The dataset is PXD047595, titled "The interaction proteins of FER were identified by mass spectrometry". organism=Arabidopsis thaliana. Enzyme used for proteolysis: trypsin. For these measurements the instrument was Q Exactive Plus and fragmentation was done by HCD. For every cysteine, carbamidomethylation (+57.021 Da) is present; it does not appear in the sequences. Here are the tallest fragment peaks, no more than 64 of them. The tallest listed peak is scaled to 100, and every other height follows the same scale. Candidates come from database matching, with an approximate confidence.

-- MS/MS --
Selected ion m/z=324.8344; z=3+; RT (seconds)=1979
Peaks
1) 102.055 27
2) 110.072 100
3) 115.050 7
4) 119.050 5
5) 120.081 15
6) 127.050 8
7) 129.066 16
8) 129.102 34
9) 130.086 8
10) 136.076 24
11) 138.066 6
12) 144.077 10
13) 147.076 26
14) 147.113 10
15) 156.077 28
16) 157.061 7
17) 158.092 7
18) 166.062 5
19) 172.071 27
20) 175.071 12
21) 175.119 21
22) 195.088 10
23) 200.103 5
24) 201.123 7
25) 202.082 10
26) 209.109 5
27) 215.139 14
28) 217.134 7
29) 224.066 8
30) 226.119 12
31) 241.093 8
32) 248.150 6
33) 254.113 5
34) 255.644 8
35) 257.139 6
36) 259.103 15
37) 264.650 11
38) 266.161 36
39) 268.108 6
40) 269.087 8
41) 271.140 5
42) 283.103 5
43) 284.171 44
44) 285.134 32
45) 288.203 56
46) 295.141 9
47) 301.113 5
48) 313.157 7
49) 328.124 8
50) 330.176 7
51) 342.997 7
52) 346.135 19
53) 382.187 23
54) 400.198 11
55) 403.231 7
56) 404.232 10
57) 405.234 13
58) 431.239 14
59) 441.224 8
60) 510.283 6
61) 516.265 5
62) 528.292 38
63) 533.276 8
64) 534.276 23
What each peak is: 147.113 = y1 +K, 284.171 = y2 +H, 431.239 = y3 +F, 528.292 = y4 +P, 264.650 = y4 2+, 175.071 = b2 +SS, 346.135 = b4 +NG, 129.102 = y1-H2O, 130.086 = y1-NH3, 266.161 = y2-H2O, 510.283 = y4-H2O, 157.061 = b2-H2O, 328.124 = b4-H2O, 147.076 = a2, 241.093 = int. SNG-H2O, 259.103 = int. SNG, 271.140 = int. NGV, 382.187 = int. PFH, 110.072 = H immonium, 120.081 = F immonium
Plausible peptides:
1. SSNGVPFHK (firm)
Molecular formula: C43H65N13O13 | Monoisotopic mass: 971.4825 Da | Precursor mass error: -1.1 ppm | Intensity explained: 46%